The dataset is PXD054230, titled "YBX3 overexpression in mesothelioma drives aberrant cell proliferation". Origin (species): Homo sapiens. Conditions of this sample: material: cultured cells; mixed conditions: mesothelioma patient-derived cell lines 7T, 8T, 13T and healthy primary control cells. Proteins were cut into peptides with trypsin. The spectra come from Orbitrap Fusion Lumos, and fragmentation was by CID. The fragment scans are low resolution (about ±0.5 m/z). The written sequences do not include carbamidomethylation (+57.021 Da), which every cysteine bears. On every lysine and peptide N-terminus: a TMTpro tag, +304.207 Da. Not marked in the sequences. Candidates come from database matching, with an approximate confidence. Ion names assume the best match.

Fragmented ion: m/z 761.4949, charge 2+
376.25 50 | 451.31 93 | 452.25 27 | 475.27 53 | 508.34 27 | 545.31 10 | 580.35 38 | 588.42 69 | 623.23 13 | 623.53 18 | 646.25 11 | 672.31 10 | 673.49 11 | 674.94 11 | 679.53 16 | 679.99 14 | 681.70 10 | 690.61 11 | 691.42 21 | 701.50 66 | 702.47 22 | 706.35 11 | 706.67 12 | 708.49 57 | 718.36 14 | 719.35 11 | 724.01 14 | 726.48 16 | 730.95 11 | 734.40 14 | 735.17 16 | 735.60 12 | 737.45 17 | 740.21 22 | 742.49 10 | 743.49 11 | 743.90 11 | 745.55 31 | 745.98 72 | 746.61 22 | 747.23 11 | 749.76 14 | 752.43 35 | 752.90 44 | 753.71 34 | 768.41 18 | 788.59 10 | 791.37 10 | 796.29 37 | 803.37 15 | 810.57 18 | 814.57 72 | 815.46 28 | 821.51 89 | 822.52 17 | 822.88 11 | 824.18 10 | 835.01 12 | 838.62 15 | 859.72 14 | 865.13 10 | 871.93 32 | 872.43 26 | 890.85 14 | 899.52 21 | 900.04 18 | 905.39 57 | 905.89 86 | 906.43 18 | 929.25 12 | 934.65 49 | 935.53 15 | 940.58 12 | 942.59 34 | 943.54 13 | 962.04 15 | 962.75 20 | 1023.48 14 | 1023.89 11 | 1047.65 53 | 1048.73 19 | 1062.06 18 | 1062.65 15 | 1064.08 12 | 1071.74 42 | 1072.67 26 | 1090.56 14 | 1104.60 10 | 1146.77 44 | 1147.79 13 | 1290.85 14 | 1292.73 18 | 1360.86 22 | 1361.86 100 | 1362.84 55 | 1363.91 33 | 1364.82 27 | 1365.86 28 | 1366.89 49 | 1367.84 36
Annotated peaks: y1 +K (451.31), y2 +E (580.35), y3 +Q (708.49), y4 +L (821.51), y5 +L (934.65), y6 +L (1047.65), y7 +V (1146.77), b1 +A (376.25), b2 +V (475.27), b3 +L (588.42), b4 +L (701.50), b5 +L (814.57), b6 +Q (942.59), b7 +E (1071.74), y3-NH3 (691.42), prec-H2O 2+ (752.43), y1 isotope (452.25), b4 isotope (702.47), b5 isotope (815.46), y4 isotope (822.52), y5 isotope (935.53), b6 isotope (943.54), y6 isotope (1048.73), b7 isotope (1072.67), y7 isotope (1147.79)
Proposed peptides: {"AVLLLQEK": "99%"}
PTMs: only the fixed ones; Chemical formula: C58[13C]14H126N12[15N]4O18; Mass error: -2.3 ppm; Intensity explained: 40%; Backbone bonds with an ion: 7 of 7; Taxon: Homo sapiens; Order taken from the database: none